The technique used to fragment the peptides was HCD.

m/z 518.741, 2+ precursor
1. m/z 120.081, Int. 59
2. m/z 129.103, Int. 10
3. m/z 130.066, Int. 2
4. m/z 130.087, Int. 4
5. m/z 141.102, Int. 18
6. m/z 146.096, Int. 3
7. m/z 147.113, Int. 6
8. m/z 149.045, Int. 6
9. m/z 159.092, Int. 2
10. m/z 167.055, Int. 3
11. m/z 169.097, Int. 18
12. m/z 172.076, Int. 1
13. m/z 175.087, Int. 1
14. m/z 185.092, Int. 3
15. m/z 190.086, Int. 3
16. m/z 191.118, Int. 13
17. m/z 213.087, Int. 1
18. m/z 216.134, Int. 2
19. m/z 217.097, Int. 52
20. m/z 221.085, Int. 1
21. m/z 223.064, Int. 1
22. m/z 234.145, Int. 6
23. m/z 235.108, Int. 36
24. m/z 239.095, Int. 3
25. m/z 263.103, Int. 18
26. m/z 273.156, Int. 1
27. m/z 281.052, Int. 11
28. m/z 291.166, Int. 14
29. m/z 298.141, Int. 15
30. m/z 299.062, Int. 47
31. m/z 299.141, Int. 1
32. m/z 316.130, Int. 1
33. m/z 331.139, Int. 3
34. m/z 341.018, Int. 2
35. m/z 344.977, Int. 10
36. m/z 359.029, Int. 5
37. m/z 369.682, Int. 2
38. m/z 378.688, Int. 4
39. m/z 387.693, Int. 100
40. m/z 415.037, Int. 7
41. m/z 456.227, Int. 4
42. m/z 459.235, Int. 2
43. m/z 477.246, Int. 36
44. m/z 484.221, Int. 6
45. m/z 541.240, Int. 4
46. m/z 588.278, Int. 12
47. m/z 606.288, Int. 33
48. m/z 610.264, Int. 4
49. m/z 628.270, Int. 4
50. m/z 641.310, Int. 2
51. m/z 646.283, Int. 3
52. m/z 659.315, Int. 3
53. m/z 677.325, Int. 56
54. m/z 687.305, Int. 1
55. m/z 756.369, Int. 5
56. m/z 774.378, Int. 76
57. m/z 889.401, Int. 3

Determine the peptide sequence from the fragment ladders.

The 2+ precursor at m/z 518.741 corresponds to a neutral mass of 1035.467 Da.

y series from the C-terminal end, starting value H2O + H+ (19.018):
y1 147.113: +128.095 = K
y2 234.145: +87.032 = S
y3 291.166: +57.021 = G
y4 477.246: +186.080 = W
y5 606.288: +129.042 = E
y6 677.325: +71.037 = A
y7 774.378: +97.053 = P
y8 889.401: +115.023 = D
Step from the last y ion to MH+: 147.07 = F

Answer: the peptide is FDPAEWGSK, with calculated mass 1035.466 Da.

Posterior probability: 0.99
Fragment ions: 147.113: y1 | 234.145: y2 | 291.166: y3 | 477.246: y4 | 606.288: y5 | 677.325: y6 | 774.378: y7 | 387.693: y7++ | 889.401: y8 | 263.103: b2 | 129.103: y1-H2O | 130.087: y1-NH3 | 216.134: y2-H2O | 273.156: y3-H2O | 459.235: y4-H2O | 588.278: y5-H2O | 659.315: y6-H2O | 756.369: y7-H2O | 378.688: y7-H2O++ | 235.108: a2 | 141.102: int PA-CO | 169.097: int PA | 185.092: int DP-CO | 213.087: int DP | 298.141: int PAE | 316.130: int EW | 331.139: int WGS | 484.221: int PAEW | 541.240: int PAEWG | 628.270: int PAEWGS | 120.081: Imm-F | 159.092: Imm-W